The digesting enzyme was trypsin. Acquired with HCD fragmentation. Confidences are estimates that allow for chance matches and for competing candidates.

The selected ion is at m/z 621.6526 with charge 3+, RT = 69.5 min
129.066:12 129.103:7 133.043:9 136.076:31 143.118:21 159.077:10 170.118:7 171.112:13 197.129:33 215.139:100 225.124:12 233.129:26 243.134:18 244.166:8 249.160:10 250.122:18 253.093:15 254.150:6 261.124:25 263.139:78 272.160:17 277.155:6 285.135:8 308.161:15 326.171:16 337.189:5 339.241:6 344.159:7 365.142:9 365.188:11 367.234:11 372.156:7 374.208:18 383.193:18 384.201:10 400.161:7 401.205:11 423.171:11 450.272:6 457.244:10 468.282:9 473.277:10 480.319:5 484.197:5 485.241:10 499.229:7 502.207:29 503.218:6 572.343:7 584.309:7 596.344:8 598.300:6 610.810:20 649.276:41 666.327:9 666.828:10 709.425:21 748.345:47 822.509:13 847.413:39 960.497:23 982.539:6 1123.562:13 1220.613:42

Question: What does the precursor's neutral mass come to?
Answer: Take the m/z, subtract 1.00728, multiply what remains by 3, and you get 1861.936 Da.

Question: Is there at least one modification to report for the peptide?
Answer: None to report.

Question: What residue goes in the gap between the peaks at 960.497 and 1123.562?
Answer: A difference of 163.065 is observed; it matches tyrosine (Y), residue mass 163.063.

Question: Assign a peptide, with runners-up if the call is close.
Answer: {"EITGIEPYLVVFHDCK": "near certain"}

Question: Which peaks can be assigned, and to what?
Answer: 215.14: a2+, 748.35: y6+, 1220.61: y10+, 649.28: y5+, 847.41: y7+, 136.08: imm(Y), 502.21: y4+, 233.13: int. PY-CO, 261.12: int. PY, 960.50: y8+, 143.12: int. GI-CO, 610.81: y10++, 374.21: int. PYL, 243.13: b2+, 383.19: b4-H2O+, 250.12: y2+, 272.16: int. ITG, 326.17: b3-H2O+, 253.09: int. HD, 171.11: int. GI, 1123.56: y9+, 225.12: b2-H2O+, 401.21: b4+, 473.28: int. PYLV, 249.16: int. YL-CO, 666.83: y11-H2O++ isotope, 159.08: int. TG, 384.20: int. VFH, 666.33: y11-H2O++, 285.14: int. FH, 400.16: int. FHD, 499.23: int. VFHD, 129.10: y1-H2O+, 572.34: int. PYLVV, 254.15: int. ITG-H2O, 277.16: int. YL, 484.20: y4-H2O+

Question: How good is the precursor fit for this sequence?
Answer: Computed m/z 621.6501, giving +4.0 ppm error.

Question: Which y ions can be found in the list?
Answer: y2, y4, y5, y6, y7, y8, y9 and y10.

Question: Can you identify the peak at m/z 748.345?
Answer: That peak, m/z 748.345, is y6+: the last 6 residues (VFHDCK), charge 1+.